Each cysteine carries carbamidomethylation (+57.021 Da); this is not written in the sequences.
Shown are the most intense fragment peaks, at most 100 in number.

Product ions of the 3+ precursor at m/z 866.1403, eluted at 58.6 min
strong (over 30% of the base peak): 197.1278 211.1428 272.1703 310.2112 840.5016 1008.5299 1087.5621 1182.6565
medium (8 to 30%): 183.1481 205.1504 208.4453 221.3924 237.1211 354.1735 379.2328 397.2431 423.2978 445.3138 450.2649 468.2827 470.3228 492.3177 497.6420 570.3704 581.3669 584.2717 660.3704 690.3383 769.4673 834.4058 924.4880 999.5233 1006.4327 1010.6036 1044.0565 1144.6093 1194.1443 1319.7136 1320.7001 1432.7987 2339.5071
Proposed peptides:
- LPVLSAPAGQTELHGDAVAGAAPGLKR, high
Mods: none
Molecular formula: C114H190N34O35
Calculated monoisotopic mass: 2595.4133 Da
Precursor error: -5.5 ppm
Intensity explained: 70%
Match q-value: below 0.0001
Source protein: histidine kinase (NITMOv2_4540, A0A0K2GJ87)
Residues: 656-682
Taxon: Nitrospira moscoviensis
Order taken from the database: L1-P2, P7-A8, G9-E12, G15-D16, A17-V18, G20-A22, P23-R27
Fragment annotation: 183.1481: a2 | 197.1278: internal PV | 211.1428: b2 | 310.2112: b3 | 354.1735: internal PAGQ | 397.2431: internal PVLS | 423.2978: b4 | 468.2827: internal PVLSA | 492.3177: b5-H2O | 570.3704: y5 | 581.3669: b6 | 769.4673: y8 | 840.5016: y9 | 924.4880: y19^2+ | 999.5233: y21-H2O^2+ | 1008.5299: y21^2+ | 1010.6036: y11 | 1044.0565: y22^2+ | 1087.5621: y23^2+ | 1182.6565: y13 | 1319.7136: y14 | 1432.7987: y15

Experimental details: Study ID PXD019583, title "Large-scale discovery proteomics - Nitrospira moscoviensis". Sample origin: Nitrospira moscoviensis. Proteolysis was carried out with trypsin. Source instrument: Q Exactive.